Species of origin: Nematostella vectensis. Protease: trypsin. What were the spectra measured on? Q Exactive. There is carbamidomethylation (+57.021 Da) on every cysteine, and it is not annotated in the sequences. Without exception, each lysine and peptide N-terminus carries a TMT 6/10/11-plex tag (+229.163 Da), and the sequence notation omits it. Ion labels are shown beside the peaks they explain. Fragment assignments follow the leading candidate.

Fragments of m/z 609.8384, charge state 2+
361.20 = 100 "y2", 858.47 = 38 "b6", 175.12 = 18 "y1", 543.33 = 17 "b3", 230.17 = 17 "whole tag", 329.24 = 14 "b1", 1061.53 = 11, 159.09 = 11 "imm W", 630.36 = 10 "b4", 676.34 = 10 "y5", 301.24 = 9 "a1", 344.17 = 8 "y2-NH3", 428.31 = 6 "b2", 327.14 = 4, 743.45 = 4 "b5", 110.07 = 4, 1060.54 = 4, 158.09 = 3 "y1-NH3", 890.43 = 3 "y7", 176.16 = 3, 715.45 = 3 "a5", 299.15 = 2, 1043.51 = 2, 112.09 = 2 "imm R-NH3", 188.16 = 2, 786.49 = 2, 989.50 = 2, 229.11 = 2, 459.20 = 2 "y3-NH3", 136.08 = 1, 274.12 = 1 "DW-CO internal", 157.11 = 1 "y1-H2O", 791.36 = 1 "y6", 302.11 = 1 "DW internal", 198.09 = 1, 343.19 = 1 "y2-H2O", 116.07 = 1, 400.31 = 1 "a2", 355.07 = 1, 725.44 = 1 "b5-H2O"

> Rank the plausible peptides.
VVDSIDWR
Certainty: 0.99
Other candidates: none